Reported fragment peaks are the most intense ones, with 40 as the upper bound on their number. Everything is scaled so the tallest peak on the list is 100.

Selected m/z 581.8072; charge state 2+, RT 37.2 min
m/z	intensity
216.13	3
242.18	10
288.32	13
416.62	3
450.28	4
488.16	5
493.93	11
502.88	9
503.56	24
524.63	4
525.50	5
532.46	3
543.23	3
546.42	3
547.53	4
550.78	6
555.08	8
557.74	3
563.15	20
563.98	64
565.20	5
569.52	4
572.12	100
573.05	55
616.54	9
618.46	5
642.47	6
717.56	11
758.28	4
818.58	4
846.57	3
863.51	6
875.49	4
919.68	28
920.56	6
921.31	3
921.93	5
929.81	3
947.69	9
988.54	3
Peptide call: ASSEATISQLR - 99%
PTMs: none
Elemental formula: C47H83N15O19
Backbone bonds with an ion: 7 of 10
Protein match: Early endosome antigen 1 (EEA1, Q15075)
Protein's organism: Homo sapiens
Measured neutral mass: 1161.600 Da
Specificity: one end was not made by the enzyme
Ions assigned: 503.56 y4, 288.32 y2, 493.93 y9-H2O 2+, 717.56 y6, 616.54 y5, 502.88 y9 2+, 642.47 b7-H2O, 547.53 b6, 875.49 b9, 546.42 y10 2+, 988.54 b10

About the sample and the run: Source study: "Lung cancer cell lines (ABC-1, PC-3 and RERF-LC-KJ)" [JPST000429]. Taxon: Homo sapiens. Conditions of this sample: strain: PC-3; material: cells; health: lung adenocarcinoma. Enzyme used for proteolysis: trypsin. Note that the data were acquired on LTQ Orbitrap with CID fragmentation. Fragment m/z values are accurate only to about 0.5.